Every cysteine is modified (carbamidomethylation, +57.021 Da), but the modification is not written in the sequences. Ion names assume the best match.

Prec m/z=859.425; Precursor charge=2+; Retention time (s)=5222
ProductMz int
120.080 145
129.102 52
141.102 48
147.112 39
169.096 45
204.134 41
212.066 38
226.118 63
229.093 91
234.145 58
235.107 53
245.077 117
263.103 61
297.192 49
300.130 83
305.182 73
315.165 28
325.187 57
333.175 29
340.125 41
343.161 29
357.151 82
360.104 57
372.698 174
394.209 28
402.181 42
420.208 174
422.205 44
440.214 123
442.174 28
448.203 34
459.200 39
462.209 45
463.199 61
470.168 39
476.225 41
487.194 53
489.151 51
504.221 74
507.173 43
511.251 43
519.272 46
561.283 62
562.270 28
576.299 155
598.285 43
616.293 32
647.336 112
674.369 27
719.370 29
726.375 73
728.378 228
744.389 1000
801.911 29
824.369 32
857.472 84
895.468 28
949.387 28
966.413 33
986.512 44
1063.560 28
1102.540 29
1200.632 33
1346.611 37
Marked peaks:
y1 +K: 147.112
y2 +G: 204.134
y3 +E: 333.175
y4 +D: 448.203
y5 +L: 561.283
y6 +L: 674.369
y9 +EFL: 1063.560
y10 +H: 1200.632
y13++ +PGT: 728.378
y14++ +F: 801.911
b2 +DF: 263.103
y1-H2O: 129.102
y3-H2O: 315.165
y13-H2O++: 719.370
a2: 235.107
immonium F: 120.080
Rank 1: DFPGTHEFLLLDEGK
Estimated confidence: 99%
Molecular formula: C79H116N18O25 | Monoisotopic mass: 1716.8359 Da | Matched intensity: 19% | Bonds covered: 10 of 14 | Source protein: Sedoheptulose-1,7-bisphosphatase, chloroplastic (KIW84_053711, A0A9D4WVP7) | Residues: 224-238 | Protein's organism: Pisum sativum | Neutral mass: 1716.835 Da | Residues the ladder does not order: P3-T5, E7-L9

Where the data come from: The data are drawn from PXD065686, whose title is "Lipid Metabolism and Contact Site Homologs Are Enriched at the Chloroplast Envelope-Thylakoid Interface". The sample material stems from Lathyrus oleraceus. Recorded for this sample: material: chloroplast membrane fraction; extract: sucrose gradient membrane fraction, in-gel tryptic digest. Cleavage enzyme: trypsin. Instrument for these spectra: Orbitrap Eclipse.